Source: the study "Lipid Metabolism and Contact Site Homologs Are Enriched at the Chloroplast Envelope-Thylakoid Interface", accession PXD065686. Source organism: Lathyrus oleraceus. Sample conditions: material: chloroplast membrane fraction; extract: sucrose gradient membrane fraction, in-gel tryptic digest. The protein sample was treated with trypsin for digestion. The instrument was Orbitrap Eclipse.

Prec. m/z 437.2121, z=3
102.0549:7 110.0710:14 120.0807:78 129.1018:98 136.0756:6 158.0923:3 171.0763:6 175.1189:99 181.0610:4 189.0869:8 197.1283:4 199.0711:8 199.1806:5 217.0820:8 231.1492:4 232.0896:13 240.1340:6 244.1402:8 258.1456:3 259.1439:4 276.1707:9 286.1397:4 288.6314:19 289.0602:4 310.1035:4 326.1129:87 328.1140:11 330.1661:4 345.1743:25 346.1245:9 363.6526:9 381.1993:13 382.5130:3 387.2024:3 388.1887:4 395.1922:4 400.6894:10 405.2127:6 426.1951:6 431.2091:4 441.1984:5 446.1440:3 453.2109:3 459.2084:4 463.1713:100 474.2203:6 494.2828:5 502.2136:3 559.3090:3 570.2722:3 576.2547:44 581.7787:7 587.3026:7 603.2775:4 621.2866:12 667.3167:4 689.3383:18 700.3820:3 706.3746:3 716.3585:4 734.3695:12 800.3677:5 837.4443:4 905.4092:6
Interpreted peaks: y1 175.1189 | y2 326.1129 | y3 463.1713 | y3^2 232.0896 | y4 576.2547 | y4^2 288.6314 | y5 689.3383 | y5^2 345.1743 | y7 905.4092 | y7^2 453.2109 | y9^2 581.7787 | b2 276.1707 | b3 405.2127 | b5 621.2866 | b6 734.3695 | y1-NH3 158.0923 | y3-NH3 446.1440 | y6-H2O 800.3677 | y6-H2O^2 400.6894 | b2-NH3 259.1439 | b3-H2O 387.2024 | b3-NH3 388.1887 | b5-H2O 603.2775 | b6-H2O 716.3585 | a6 706.3746 | p-H2O^3 431.2091 | int(ES-CO) 189.0869 | int(ES-H2O) 199.0711 | int(ES) 217.0820 | int(KE-H2O) 240.1340 | int(KE) 258.1456 | int(HC[+47.9847]) 289.0602 | int(ESE-H2O) 328.1140 | int(SEL) 330.1661 | int(ESE) 346.1245 | int(ESEL) 459.2084 | int(KESE) 474.2203 | imm E 102.0549 | imm H 110.0710 | imm F 120.0807
Candidate: FKESELIHC[+47.9847]R [90%]
Formula: C55H88N16O19S
Calculated monoisotopic mass: 1308.6132 Da
Precursor mass error: +0.9 ppm
Measured neutral mass: 1308.614 Da
Residues whose order the peaks leave open: S4-E5